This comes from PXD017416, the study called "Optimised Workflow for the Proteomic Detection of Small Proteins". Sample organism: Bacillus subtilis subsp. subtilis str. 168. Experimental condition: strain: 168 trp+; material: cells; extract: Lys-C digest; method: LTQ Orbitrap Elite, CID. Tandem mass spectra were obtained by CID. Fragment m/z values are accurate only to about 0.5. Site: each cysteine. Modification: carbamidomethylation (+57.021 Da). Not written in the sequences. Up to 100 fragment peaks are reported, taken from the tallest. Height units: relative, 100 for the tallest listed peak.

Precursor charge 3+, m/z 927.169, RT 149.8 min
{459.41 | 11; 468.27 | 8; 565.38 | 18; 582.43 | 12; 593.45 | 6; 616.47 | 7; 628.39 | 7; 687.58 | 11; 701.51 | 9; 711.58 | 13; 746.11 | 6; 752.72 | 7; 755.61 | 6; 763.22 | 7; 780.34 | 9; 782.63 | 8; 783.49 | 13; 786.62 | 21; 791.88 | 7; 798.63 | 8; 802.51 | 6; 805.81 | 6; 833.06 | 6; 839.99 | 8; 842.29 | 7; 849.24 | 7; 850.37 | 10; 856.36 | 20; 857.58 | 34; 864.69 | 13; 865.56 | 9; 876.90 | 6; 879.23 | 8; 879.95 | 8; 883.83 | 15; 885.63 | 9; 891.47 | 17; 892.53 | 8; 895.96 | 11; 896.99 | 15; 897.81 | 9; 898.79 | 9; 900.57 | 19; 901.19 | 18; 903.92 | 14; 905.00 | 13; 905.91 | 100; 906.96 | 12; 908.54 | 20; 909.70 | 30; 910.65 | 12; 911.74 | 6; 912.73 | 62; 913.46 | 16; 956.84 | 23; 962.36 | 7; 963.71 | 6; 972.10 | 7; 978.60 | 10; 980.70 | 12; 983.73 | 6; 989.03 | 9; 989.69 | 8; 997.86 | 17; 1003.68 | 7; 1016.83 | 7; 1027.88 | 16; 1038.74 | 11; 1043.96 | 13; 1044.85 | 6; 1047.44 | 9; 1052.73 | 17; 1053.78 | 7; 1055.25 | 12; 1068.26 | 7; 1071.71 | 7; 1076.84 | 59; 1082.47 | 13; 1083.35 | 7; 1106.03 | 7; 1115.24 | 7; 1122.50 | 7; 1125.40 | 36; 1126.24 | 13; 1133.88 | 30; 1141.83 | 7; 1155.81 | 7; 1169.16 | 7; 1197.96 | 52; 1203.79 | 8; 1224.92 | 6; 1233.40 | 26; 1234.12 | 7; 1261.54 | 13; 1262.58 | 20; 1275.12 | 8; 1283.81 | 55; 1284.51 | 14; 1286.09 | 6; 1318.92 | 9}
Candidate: NVTAGANPVGVRKGMEQAVNVAIENLK (99%)
Monoisotopic mass: 2778.4810 Da
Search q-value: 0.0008
Taxon: Bacillus subtilis
What each peak is: 616.47 = y5 | 628.39 = b7 | 687.58 = y6 | 786.62 = y7 | 856.36 = y25^3+ | 900.57 = y8 or y16^2+ | 978.60 = y18^2+ | 980.70 = b11 | 997.86 = b20^2+ | 1047.44 = b21^2+ | 1076.84 = y20^2+ | 1082.47 = b22^2+ | 1133.88 = y21^2+ | 1169.16 = y22^2+ | 1197.96 = y23^2+ | 1203.79 = b24^2+ | 1233.40 = y24^2+ | 1283.81 = y25^2+